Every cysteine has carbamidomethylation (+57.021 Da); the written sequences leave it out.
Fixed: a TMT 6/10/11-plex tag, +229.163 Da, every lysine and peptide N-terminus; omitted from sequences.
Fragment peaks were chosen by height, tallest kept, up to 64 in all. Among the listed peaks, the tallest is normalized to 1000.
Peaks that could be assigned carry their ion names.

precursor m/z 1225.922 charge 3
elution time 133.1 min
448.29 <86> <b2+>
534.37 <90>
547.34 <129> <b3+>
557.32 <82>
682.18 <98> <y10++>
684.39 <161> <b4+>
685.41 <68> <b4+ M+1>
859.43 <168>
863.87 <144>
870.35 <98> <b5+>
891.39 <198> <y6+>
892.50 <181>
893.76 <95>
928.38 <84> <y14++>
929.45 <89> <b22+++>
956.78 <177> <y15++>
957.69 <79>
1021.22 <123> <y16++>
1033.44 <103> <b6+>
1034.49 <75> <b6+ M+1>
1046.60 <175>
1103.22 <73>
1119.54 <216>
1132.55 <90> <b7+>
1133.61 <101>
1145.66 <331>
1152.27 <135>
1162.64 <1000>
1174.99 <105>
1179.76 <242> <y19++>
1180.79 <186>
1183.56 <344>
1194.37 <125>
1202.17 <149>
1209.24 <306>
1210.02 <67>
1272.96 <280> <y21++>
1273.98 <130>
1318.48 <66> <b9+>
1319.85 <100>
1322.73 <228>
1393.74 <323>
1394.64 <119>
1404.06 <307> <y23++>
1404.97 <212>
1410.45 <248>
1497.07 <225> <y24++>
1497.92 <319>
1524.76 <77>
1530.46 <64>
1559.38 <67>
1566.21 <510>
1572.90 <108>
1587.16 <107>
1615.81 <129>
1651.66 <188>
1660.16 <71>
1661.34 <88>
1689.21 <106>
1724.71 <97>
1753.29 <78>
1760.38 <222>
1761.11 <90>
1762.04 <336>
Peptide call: AFVHWYVGEGMEEGEFSEAREDMAALEK
ID confidence: 0.90
Share of listed intensity explained: 25%
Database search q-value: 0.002

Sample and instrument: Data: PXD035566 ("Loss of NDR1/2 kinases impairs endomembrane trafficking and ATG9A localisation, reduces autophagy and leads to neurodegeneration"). This sample is of Mus musculus origin. The sample: strain: C57BL/6J background; material: hippocampus; time: postnatal day 20; extract: total proteome (phospho-enrichment flow-through), high-pH reversed-phase fraction; tmt mix: 5 control and 5 Ndr1/2 double knockout hippocampi; fraction: high-pH fraction 4. The digest was prepared with trypsin. Fragment spectra were generated by CID and measured on Orbitrap Eclipse. MS2 resolution: low (0.5 m/z tolerance).